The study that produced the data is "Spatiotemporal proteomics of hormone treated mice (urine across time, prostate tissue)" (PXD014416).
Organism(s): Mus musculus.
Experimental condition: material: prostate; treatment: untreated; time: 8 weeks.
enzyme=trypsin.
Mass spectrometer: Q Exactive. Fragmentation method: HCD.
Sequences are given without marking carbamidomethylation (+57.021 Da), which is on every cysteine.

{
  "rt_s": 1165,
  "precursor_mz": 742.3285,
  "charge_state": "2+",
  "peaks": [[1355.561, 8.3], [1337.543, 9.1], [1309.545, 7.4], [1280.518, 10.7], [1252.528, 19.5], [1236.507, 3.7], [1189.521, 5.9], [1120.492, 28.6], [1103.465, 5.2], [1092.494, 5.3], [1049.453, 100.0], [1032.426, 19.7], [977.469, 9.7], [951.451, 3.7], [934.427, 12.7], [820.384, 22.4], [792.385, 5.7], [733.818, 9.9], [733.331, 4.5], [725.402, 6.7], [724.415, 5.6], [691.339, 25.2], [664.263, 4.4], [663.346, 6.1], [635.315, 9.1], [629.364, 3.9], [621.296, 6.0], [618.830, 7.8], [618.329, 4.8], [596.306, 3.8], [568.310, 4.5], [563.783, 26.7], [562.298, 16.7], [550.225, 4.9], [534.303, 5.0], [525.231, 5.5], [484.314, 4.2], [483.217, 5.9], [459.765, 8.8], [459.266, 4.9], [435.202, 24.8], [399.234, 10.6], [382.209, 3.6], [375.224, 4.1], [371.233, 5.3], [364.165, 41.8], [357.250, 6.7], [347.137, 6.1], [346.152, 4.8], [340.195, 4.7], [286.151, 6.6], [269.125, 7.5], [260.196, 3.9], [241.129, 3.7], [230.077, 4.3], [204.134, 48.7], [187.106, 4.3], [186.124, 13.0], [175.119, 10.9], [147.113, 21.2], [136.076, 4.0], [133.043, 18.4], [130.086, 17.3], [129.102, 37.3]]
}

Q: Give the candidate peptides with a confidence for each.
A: RELYEENDACGK (very high)

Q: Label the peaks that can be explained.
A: 129.102 = y1-H2O | 130.086 = y1-NH3 | 133.043 = Imm-C(cam) | 136.076 = Imm-Y | 147.113 = y1 | 186.124 = y2-H2O | 187.106 = y2-NH3 | 204.134 = y2 | 230.077 = internal-ND | 269.125 = b2-NH3 | 286.151 = b2 | 346.152 = y3-H2O | 347.137 = y3-NH3 | 364.165 = y3 | 382.209 = b3-NH3 | 399.234 = b3 | 435.202 = y4 | 525.231 = b8++ | 534.303 = a4 | 550.225 = y5 | 562.298 = b4 | 663.346 = a5 | 691.339 = b5 | 733.818 = prec-NH3++ | 792.385 = a6 | 820.384 = b6 | 934.427 = b7 | 1032.426 = b8-NH3 | 1049.453 = b8 | 1092.494 = a9 | 1103.465 = b9-NH3 | 1120.492 = b9 | 1252.528 = a10 | 1280.518 = b10 | 1309.545 = y11-H2O | 1337.543 = b11

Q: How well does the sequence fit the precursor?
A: The computed m/z is 742.3277; the error is therefore +1.0 ppm.

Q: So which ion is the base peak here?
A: Identity of m/z 1049.453: b8 - the first 8 residues (RELYEEND), charge 1+.

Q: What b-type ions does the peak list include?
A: b2, b3, b4, b5, b6, b7, b8, b9, b10 and b11.